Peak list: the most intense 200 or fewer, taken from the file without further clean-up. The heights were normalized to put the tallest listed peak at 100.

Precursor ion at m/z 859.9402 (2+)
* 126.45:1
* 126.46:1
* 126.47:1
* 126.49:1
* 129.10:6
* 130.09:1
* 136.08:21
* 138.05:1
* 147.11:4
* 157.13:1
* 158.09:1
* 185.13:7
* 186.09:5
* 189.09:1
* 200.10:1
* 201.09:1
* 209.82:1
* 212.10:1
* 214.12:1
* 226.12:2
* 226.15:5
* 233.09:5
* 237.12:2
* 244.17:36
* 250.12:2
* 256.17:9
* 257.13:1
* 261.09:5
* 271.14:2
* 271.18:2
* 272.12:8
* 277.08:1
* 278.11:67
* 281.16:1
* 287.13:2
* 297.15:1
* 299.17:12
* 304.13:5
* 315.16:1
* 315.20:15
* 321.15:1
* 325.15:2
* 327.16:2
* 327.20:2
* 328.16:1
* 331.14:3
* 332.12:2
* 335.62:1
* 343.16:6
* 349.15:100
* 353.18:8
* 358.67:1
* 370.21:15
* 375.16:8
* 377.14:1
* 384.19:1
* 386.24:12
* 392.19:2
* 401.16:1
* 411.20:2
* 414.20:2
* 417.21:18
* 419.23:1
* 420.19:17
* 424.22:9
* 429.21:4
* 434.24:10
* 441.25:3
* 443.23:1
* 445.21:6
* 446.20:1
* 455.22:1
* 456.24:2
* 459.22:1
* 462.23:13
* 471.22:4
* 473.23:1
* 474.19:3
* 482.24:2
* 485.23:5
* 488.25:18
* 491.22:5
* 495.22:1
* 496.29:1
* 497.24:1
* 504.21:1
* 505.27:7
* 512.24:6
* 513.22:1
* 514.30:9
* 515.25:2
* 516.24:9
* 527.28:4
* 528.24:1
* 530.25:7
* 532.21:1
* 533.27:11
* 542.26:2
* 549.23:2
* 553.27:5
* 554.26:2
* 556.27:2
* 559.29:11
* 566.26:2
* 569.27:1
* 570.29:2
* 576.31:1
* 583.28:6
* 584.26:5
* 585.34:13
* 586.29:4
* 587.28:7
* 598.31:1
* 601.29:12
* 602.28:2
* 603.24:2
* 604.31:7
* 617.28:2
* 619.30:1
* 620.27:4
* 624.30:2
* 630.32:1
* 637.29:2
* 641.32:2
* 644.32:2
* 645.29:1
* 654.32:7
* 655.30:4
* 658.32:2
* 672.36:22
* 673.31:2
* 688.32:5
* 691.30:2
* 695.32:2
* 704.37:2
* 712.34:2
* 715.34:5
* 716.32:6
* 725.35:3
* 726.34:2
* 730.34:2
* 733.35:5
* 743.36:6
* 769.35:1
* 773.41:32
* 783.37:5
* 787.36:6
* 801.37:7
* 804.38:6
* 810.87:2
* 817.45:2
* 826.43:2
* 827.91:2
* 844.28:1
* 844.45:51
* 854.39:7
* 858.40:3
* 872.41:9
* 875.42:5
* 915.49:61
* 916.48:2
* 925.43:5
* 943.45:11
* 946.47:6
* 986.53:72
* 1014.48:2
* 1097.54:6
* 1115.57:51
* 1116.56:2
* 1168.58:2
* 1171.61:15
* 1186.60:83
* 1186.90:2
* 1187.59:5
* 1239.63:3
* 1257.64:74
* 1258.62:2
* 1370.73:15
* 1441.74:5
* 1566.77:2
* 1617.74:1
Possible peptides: {"YNALAAEAAATSAQAAPK": "99%"}
Modified residues: none
Chemical formula: C74H119N21O26
Error: +1.4 ppm
Matched intensity: 70%
Protein match: AMP deaminase (SMACR_00470, A0A8S8ZX47)
Protein's organism: Sordaria macrospora
Measured neutral mass: 1717.866 Da
What each peak is: 129.10 is y1-H2O; 130.09 is y1-NH3; 136.08 is immonium Y; 147.11 is y1; 157.13 is int(AL-CO); 158.09 is int(NA-CO); 185.13 is int(AL); 186.09 is int(NA); 189.09 is int(TS); 200.10 is int(AQ); 201.09 is int(AE); 214.12 is int(AAA); 226.15 is y2-H2O; 244.17 is y2; 250.12 is a2; 256.17 is int(ALA); 261.09 is b2-NH3; 271.14 is int(AQA); 272.12 is int(AAE); 278.11 is b2; 287.13 is int(SAQ); 299.17 is int(NAL); 315.16 is int(AAAT); 315.20 is y3; 321.15 is a3; 327.20 is int(ALAA); 331.14 is b3-H2O; 332.12 is b3-NH3; 343.16 is int(AAEA); 349.15 is b3; 370.21 is int(NALA); 386.24 is y4; 434.24 is a4; 445.21 is b4-NH3; 462.23 is b4; 505.27 is a5; 514.30 is y5; 516.24 is b5-NH3; 533.27 is b5; 576.31 is a6; 585.34 is y6; 587.28 is b6-NH3; 604.31 is b6; 672.36 is y7; 715.34 is b7-H2O; 716.32 is b7-NH3; 733.35 is b7; 773.41 is y8; 787.36 is b8-NH3; 804.38 is b8; 844.45 is y9; 875.42 is b9; 915.49 is y10; 946.47 is b10; 986.53 is y11; 1115.57 is y12; 1168.58 is y13-H2O; 1186.60 is y13; 1239.63 is y14-H2O; 1257.64 is y14; 1370.73 is y15

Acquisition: Sample source (organism): Sordaria macrospora. Recorded for this sample: strain: R19027 (wild type); genotype: wild type; genome: PRJNA391581; material: mycelium; time: 7 days; medium: BMM liquid medium; method: trypsin digestion, pH 8. Digestion: trypsin.